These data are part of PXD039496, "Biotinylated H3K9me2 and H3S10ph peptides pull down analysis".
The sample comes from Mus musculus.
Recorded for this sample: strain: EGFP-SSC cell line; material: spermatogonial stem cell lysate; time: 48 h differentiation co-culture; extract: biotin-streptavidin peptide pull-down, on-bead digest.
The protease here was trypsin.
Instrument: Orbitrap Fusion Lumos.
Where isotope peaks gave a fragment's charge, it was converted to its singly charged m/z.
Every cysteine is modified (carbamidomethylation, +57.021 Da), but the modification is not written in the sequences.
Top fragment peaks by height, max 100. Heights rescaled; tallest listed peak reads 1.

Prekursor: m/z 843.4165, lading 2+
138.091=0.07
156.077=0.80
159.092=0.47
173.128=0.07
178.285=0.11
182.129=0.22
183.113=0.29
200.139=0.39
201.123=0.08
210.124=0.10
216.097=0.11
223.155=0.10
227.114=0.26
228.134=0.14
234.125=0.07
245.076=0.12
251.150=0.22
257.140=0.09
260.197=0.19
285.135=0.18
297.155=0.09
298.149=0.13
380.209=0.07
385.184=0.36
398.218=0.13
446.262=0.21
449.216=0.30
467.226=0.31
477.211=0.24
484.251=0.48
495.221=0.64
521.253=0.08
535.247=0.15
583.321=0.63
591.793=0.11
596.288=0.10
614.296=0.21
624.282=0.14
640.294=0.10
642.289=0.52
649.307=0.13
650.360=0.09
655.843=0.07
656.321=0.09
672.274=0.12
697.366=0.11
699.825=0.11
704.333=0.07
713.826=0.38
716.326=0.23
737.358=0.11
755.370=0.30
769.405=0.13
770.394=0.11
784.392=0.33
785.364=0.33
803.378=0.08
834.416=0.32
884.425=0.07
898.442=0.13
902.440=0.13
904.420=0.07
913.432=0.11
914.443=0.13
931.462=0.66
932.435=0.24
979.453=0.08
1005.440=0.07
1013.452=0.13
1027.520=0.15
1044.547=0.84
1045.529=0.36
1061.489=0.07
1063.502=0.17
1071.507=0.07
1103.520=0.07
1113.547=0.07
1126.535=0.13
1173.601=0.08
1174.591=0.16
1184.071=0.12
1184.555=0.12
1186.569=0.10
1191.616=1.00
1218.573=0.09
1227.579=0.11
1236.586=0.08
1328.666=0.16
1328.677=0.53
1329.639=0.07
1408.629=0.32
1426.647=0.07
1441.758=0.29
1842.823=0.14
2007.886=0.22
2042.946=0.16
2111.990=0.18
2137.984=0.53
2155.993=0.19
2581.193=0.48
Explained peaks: 223.155 (int(LH-CO)) | 245.076 (b(2)) | 251.150 (int(LH)) | 257.140 (int(HF-CO)) | 260.197 (y(2)) | 285.135 (int(HF)) | 398.218 (int(LHF)) | 446.262 (y(4)) | 467.226 (a(4)) | 477.211 (b(4)-H2O) | 495.221 (b(4)) | 583.321 (y(5)) | 614.296 (a(5)) | 624.282 (b(5)-H2O) | 640.294 (b(11)-H2O++) | 642.289 (b(5)) | 649.307 (b(11)++) | 655.843 (y(11)-H2O++) | 656.321 (y(11)-NH3++) | 697.366 (y(6)) | 713.826 (b(12)++) | 737.358 (b(6)-H2O) | 755.370 (b(6)) | 770.394 (y(13)-NH3++) | 784.392 (y(7)) | 834.416 (precursor-H2O++) | 884.425 (b(7)-H2O) | 902.440 (b(7)) | 914.443 (y(8)-NH3) | 931.462 (y(8)) | 1027.520 (y(9)-NH3) | 1044.547 (y(9)) | 1103.520 (b(9)) | 1173.601 (y(10)-H2O) | 1174.591 (y(10)-NH3) | 1191.616 (y(10)) | 1328.677 (y(11)) | 1408.629 (b(12)-H2O) | 1426.647 (b(12)) | 1441.758 (y(12))
Top hit: EDLHFLFSNHGEIK - high, 99%
Modifications: none | Calculated monoisotopic mass: 1684.8209 Da | Mass error: -1.5 ppm | Species: Mus musculus